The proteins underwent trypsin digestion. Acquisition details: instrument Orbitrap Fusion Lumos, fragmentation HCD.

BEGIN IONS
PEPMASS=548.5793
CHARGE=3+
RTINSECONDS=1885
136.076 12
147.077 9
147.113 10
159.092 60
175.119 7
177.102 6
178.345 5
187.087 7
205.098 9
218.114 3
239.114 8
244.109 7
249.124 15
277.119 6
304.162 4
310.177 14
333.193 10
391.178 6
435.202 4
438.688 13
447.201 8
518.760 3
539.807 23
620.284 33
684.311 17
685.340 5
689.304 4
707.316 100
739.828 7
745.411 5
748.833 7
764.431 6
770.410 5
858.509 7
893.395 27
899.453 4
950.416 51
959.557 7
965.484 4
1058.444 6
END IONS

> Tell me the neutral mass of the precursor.
M = (m/z − 1.00728) × 3 = 1642.716 Da.

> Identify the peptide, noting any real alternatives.
  FETDDHEAFIEYK | very strong, 99%

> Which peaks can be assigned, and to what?
Y immonium 136.08; y2-NH3(2+) 147.08; y1 147.11; a2 249.12; b2 277.12; y2 310.18; y8(2+) 518.76; y11(2+) 684.31; y12-H2O(2+) 739.83; y12(2+) 748.83; y6 770.41; y7 899.45
Probable second peptide in the scan: FGWSANMER (2+), giving y1 175.12; b2 205.10; y2 304.16; b3 391.18; y3 435.20; y5 620.28; y6 707.32; y7 893.40; y8 950.42